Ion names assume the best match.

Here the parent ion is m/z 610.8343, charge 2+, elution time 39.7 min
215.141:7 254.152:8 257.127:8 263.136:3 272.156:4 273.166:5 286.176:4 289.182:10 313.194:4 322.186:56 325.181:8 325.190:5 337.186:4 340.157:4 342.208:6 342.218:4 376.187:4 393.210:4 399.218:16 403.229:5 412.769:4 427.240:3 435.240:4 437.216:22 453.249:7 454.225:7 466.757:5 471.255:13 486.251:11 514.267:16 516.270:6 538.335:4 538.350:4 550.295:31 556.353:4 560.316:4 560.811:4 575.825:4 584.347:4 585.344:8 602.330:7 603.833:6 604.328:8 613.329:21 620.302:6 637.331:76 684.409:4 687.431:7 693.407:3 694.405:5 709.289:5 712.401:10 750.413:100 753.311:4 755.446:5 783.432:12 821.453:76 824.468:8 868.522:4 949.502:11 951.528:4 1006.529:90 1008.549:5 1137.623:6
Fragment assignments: 322.186: y2 +FR, 437.216: y3 +D, 550.295: y4 +L, 637.331: y5 +S, 750.413: y6 +L, 821.453: y7 +A, 949.502: y8 +Q, 1006.529: y9 +G, 560.316: y10^2 +L, 215.141: b2 +TL, 272.156: b3 +G, 471.255: b5 +QA, 584.347: b6 +L, 620.302: y5-NH3, 254.152: b3-H2O, 453.249: b5-H2O, 454.225: b5-NH3, 602.330: precursor-NH3^2, 376.187: LDF internal
Best match: TLGQALSLDFR (confidence 99%)
Mass error: -1.7 ppm | Explained intensity: 65% | Organism: Caulobacter vibrioides | Measured neutral mass: 1219.654 Da | Order not shown by the fragments: F10-R11

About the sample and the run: Sample origin: Caulobacter vibrioides NA1000. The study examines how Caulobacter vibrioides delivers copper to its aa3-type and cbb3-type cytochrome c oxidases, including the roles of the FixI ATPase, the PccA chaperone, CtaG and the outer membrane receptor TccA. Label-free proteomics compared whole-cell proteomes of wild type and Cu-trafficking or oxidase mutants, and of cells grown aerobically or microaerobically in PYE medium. Sample conditions: strain: NA1000; material: whole cells. Proteolysis: trypsin. Which instrument? timsTOF Pro.